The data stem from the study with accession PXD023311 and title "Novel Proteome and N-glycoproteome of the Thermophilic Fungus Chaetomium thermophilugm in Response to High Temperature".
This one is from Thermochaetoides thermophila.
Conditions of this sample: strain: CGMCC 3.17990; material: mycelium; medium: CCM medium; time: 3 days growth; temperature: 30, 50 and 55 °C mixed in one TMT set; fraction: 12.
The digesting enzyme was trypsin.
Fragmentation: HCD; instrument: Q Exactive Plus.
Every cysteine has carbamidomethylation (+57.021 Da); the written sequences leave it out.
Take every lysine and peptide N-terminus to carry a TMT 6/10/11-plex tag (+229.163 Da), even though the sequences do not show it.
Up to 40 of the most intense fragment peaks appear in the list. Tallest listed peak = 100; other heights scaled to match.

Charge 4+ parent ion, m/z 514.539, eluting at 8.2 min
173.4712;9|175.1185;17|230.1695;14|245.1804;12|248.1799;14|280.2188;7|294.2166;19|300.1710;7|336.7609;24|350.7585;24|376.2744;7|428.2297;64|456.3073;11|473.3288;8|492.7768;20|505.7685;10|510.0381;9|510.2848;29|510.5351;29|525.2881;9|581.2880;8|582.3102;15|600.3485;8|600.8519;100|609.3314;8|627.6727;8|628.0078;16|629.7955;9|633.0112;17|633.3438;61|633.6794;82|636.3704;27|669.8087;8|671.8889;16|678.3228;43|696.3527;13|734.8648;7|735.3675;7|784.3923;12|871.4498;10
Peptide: KLPNSSDAANGPNRR
P(correct): 99%
Competing matches: none
Modified residues: only the fixed ones
Calculated monoisotopic mass: 2054.1387 Da
From protein: LsmAD domain-containing protein (CTHT_0015730, G0S224)
Observed mass: 2054.127 Da
Order taken from the database: S5-D7, G11-R14
Marked peaks: y1 = 175.12 | tag ion = 230.17 | b1(2+) = 294.22 | y5(2+) = 300.17 | b2(2+) = 350.76 | y8(2+) = 428.23 | b4(2+) = 456.31 | prec-H2O(4+) = 510.04 | prec-NH3(4+) = 510.28 | prec-NH3(4+) 13C = 510.54 | y4-NH3 = 525.29 | y5-NH3 = 582.31 | b7(2+) = 600.85 | y12(2+) = 629.80 | b8(2+) = 636.37 | y13-NH3(2+) = 669.81 | b9(2+) = 671.89 | y13(2+) = 678.32 | y6-NH3 = 696.35 | y14(2+) = 734.86 | y14(2+) 13C = 735.37